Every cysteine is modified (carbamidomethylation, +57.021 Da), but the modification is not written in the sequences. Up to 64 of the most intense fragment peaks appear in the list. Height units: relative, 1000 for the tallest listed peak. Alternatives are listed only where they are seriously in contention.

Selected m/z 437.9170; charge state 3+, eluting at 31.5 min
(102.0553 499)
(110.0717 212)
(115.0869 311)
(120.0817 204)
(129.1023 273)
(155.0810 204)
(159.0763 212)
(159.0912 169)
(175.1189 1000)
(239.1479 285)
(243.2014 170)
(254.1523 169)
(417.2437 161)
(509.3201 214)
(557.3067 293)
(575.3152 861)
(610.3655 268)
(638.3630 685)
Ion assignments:
y1 +R 175.1189
y3 +LE 417.2437
y5 +GT 575.3152
b5 509.3201
b6 +E 638.3630
y5-H2O 557.3067
b2-NH3 239.1479
a6 610.3655
internal GT 159.0763
internal PVG 254.1523
imm(E) 102.0553
Interpretation: VRPVGEVGTLER - probable, 90%
Bond coverage: 5 of 11
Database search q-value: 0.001
Neutral mass: 1310.729 Da

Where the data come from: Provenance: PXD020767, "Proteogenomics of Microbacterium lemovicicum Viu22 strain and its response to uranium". Organism(s): Microbacterium sp. LEw-1055. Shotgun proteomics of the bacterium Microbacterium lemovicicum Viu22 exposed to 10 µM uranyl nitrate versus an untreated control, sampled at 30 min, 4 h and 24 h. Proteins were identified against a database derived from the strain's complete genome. Recorded for this sample: strain: Viu22. Digestion of the proteins employed trypsin. What were the spectra measured on? Q Exactive HF.